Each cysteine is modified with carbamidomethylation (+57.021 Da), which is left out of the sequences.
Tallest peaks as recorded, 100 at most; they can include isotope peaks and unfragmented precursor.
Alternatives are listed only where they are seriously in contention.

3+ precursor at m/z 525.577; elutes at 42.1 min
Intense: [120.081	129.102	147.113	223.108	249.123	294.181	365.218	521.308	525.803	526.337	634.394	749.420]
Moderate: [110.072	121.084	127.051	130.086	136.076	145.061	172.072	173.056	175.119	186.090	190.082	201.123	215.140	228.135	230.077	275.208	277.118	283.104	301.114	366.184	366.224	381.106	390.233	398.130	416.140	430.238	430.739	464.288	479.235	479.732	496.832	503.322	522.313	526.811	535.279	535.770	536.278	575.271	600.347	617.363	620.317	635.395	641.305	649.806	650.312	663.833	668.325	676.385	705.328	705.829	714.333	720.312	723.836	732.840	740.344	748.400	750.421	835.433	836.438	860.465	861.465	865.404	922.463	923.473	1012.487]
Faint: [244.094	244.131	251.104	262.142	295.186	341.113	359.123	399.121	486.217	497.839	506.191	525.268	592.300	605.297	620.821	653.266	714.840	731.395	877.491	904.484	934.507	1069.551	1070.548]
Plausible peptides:
  FEDNFSSMNLDKK - 99%
Formula: C68H103N17O24S | Monoisotopic mass: 1573.7083 Da | Explained intensity: 36% | Cleavages seen: 12 of 12 | Organism: Homo sapiens | Observed mass: 1573.709 Da | Stretches of unproven order: none
Annotated peaks:
m/z 120.08: imm F
m/z 121.08: imm F M+1
m/z 129.10: y_1-H2O
m/z 130.09: y_1-NH3
m/z 147.11: y_1
m/z 249.12: a_2
m/z 275.21: y_2
m/z 277.12: b_2
m/z 341.11: internal EDN-H2O
m/z 359.12: internal EDN
m/z 390.23: y_3
m/z 503.32: y_4
m/z 506.19: b_4
m/z 535.28: y_9++
m/z 592.30: y_10++
m/z 600.35: y_5-NH3
m/z 617.36: y_5
m/z 641.31: y_11-NH3++
m/z 649.81: y_11++
m/z 650.31: y_11++ M+1
m/z 653.27: b_5
m/z 705.33: y_12-H2O++
m/z 705.83: y_12-H2O++ M+1
m/z 714.33: y_12++
m/z 714.84: y_12++ M+1
m/z 748.40: y_6
m/z 835.43: y_7
m/z 836.44: y_7 M+1
m/z 922.46: y_8
m/z 923.47: y_8 M+1
m/z 1069.55: y_9
m/z 1070.55: y_9 M+1

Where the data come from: Organism: Homo sapiens. Dissociation method: HCD.